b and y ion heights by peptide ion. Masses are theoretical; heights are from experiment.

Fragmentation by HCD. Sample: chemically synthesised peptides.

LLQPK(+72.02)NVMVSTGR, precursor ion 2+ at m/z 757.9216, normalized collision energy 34
#1 [175.119,67] <y1>
#2 [227.175,137] <b2>
#3 [232.140,21] <y2>
#4 [333.188,24] <y3>
#5 [355.234,46] <b3>
#6 [420.220,153] <y4>
#7 [519.289,99] <y5>
#8 [532.282,8] <y9++>
#9 [580.808,202] <y10++>
#10 [650.329,206] <y6>
#11 [749.397,92] <y7>
#12 [863.440,217] <y8>
#13 [1063.556,100] <y9>
#14 [1160.609,1000] <y10>
#15 [1288.668,74] <y11>

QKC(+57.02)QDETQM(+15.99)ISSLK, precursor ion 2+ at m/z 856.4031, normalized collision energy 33
#1 [147.113,1000] <y1>
#2 [260.197,87] <y2>
#3 [347.229,674] <y3>
#4 [434.261,758] <y4>
#5 [547.345,486] <y5>
#6 [822.439,247] <y7>

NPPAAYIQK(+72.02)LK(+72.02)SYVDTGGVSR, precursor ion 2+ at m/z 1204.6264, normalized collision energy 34
#1 [175.119,201] <y1>
#2 [212.103,134] <b2>
#3 [262.151,101] <y2>
#4 [309.156,149] <b3>
#5 [380.193,163] <b4>
#6 [418.241,68] <y4>
#7 [451.230,152] <b5>
#8 [475.262,168] <y5>
#9 [576.310,1000] <y6>
#10 [614.293,133] <b6>
#11 [691.337,267] <y7>
#12 [727.377,135] <b7>
#13 [790.405,182] <y8>
#14 [855.436,62] <b8>
#15 [953.469,269] <y9>
#16 [1040.501,611] <y10>
#17 [1055.552,45] <b9>
#18 [1147.605,294] <y20++>
#19 [1240.617,647] <y11>
#20 [1353.701,583] <y12>
#21 [1553.817,352] <y13>
#22 [1681.875,394] <y14>
#23 [1794.960,232] <y15>
#24 [1958.023,117] <y16>

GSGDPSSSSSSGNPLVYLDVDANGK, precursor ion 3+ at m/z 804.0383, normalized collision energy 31
#1 [145.061,181] <b2>
#2 [147.113,381] <y1>
#3 [202.082,191] <b3>
#4 [204.134,71] <y2>
#5 [317.109,490] <b4>
#6 [318.177,382] <y3>
#7 [389.214,198] <y4>
#8 [414.162,71] <b5>
#9 [501.194,92] <b6>
#10 [504.241,454] <y5>
#11 [588.226,81] <b7>
#12 [603.310,309] <y6>
#13 [652.348,139] <y12++>
#14 [675.258,40] <b8>
#15 [718.337,575] <y7>
#16 [762.290,17] <b9>
#17 [831.421,430] <y8>
#18 [849.322,45] <b10>
#19 [994.484,1000] <y9>
#20 [1093.552,306] <y10>
#21 [1107.418,870] <b13>
#22 [1206.636,62] <y11>
#23 [1303.689,112] <y12>
#24 [1317.555,147] <b15>
#25 [1416.624,103] <b16>
#26 [1417.732,15] <y13>

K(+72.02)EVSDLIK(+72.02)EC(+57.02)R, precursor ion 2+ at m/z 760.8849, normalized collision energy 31
#1 [175.119,405] <y1>
#2 [316.150,95] <b5++>
#3 [330.166,1000] <b2>
#4 [429.234,523] <b3>
#5 [516.266,60] <b4>
#6 [529.292,26] <b8++>
#7 [596.306,16] <y9++>
#8 [631.293,75] <b5>
#9 [673.829,35] <b10++>
#10 [744.377,112] <b6>
#11 [857.461,15] <b7>
#12 [1005.503,23] <y7>
#13 [1092.535,8] <y8>
#14 [1320.646,3] <y10>

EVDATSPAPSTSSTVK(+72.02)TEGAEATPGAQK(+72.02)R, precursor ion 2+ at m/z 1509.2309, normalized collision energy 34
#1 [175.119,108] <y1>
#2 [728.405,1000] <y6>
#3 [829.453,194] <y7>
#4 [900.490,188] <y8>
#5 [1029.532,156] <y9>
#6 [1100.569,141] <y10>
#7 [1157.591,224] <y11>
#8 [1208.104,95] <y23++>
#9 [1286.634,139] <y12>
#10 [1387.681,220] <y13>
#11 [1587.797,237] <y14>
#12 [1686.866,146] <y15>

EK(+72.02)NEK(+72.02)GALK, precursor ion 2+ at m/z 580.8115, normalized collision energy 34
#1 [147.113,349] <y1>
#2 [260.197,227] <y2>
#3 [330.166,146] <b2>
#4 [331.234,116] <y3>
#5 [387.187,42] <b5++>
#6 [388.255,539] <y4>
#7 [416.232,16] <y7++>
#8 [444.209,142] <b3>
#9 [516.290,50] <y8++>
#10 [588.372,406] <y5>
#11 [717.414,267] <y6>
#12 [831.457,1000] <y7>
#13 [901.426,13] <b7>
#14 [1014.510,12] <b8>
#15 [1031.573,32] <y8>

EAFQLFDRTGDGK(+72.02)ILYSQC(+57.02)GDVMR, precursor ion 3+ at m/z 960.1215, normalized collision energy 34
#1 [175.119,785] <y1>
#2 [201.087,479] <b2>
#3 [203.118,66] <y3++>
#4 [306.159,364] <y2>
#5 [348.155,206] <b3>
#6 [405.228,1000] <y3>
#7 [476.214,193] <b4>
#8 [504.251,63] <b8++>
#9 [520.255,97] <y4>
#10 [577.276,424] <y5>
#11 [589.298,124] <b5>
#12 [769.368,103] <b13++>
#13 [851.393,87] <b7>
#14 [857.400,201] <y14++>
#15 [1007.495,187] <b8>
#16 [1007.499,187] <b17++>
#17 [1108.542,105] <b9>
#18 [1165.564,101] <b10>
#19 [1280.591,513] <b11>
#20 [1287.102,128] <b22++>
#21 [1337.612,768] <b12>
#22 [1537.728,499] <b13>
#23 [1650.812,211] <b14>
#24 [1763.896,95] <b15>

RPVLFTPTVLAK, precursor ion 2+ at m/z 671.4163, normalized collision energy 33
#1 [147.113,707] <y1>
#2 [218.150,820] <y2>
#3 [331.234,458] <y3>
#4 [353.230,16] <b3>
#5 [357.719,58] <b6++>
#6 [406.245,19] <b7++>
#7 [430.302,64] <y4>
#8 [438.763,54] <y8++>
#9 [456.769,211] <b8++>
#10 [466.314,28] <b4>
#11 [506.303,67] <b9++>
#12 [531.350,25] <y5>
#13 [562.845,21] <b10++>
#14 [613.382,102] <b5>
#15 [628.403,103] <y6>
#16 [714.430,473] <b6>
#17 [729.451,33] <y7>
#18 [876.519,37] <y8>
#19 [912.530,619] <b8>
#20 [989.603,32] <y9>
#21 [1011.599,1000] <b9>
#22 [1124.683,544] <b10>
#23 [1185.724,77] <y11>
#24 [1195.720,421] <b11>

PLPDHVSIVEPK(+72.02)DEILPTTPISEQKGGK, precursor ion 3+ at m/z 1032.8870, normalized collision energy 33
#1 [147.113,153] <y1>
#2 [204.134,43] <y2>
#3 [211.144,194] <b2>
#4 [308.197,51] <b3>
#5 [479.771,51] <b9++>
#6 [560.283,117] <b5>
#7 [659.351,260] <b6>
#8 [746.383,125] <b7>
#9 [750.391,72] <b13++>
#10 [814.912,242] <b14++>
#11 [859.467,314] <b8>
#12 [958.536,531] <b9>
#13 [1087.578,1000] <b10>
#14 [1184.631,72] <b11>
#15 [1355.753,107] <y13>
#16 [1384.747,127] <b12>
#17 [1443.758,68] <y26++>
#18 [1499.774,81] <b13>
#19 [1628.817,204] <b14>
#20 [1741.901,99] <b15>
#21 [1854.985,124] <b16>

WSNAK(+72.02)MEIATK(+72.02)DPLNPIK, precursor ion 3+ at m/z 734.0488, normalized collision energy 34
#1 [147.113,378] <y1>
#2 [260.197,61] <y2>
#3 [330.161,50] <b5++>
#4 [341.218,101] <y6++>
#5 [357.250,681] <y3>
#6 [388.162,68] <b3>
#7 [459.199,76] <b4>
#8 [460.203,58] <b7++>
#9 [471.293,243] <y4>
#10 [659.315,238] <b5>
#11 [681.429,1000] <y6>
#12 [790.355,137] <b6>
#13 [796.456,567] <y7>
#14 [919.398,282] <b7>
#15 [996.572,228] <y8>
#16 [1032.482,126] <b8>
#17 [1097.620,381] <y9>
#18 [1168.657,277] <y10>

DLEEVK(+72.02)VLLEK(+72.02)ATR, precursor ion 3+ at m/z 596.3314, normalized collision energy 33
#1 [175.119,126] <y1>
#2 [229.118,275] <b2>
#3 [274.164,35] <y4++>
#4 [276.167,172] <y2>
#5 [338.685,20] <y5++>
#6 [347.204,251] <y3>
#7 [358.161,164] <b3>
#8 [393.698,61] <b6++>
#9 [395.227,67] <y6++>
#10 [451.769,22] <y7++>
#11 [487.203,211] <b4>
#12 [547.320,459] <y4>
#13 [586.272,220] <b5>
#14 [676.362,963] <y5>
#15 [756.414,16] <b12++>
#16 [786.388,241] <b6>
#17 [789.446,1000] <y6>
#18 [885.456,123] <b7>
#19 [902.531,729] <y7>
#20 [998.540,42] <b8>
#21 [1001.599,375] <y8>
#22 [1201.715,76] <y9>
#23 [1300.783,14] <y10>

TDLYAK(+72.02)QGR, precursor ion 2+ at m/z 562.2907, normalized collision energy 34
#1 [175.119,66] <y1>
#2 [217.082,441] <b2>
#3 [232.140,86] <y2>
#4 [280.661,10] <y4++>
#5 [316.180,12] <y5++>
#6 [330.166,208] <b3>
#7 [360.199,157] <y3>
#8 [397.711,48] <y6++>
#9 [454.253,13] <y7++>
#10 [493.229,17] <b4>
#11 [560.315,344] <y4>
#12 [564.266,10] <b5>
#13 [631.352,1000] <y5>
#14 [764.383,6] <b6>
#15 [794.416,951] <y6>
#16 [907.500,338] <y7>
#17 [1022.527,73] <y8>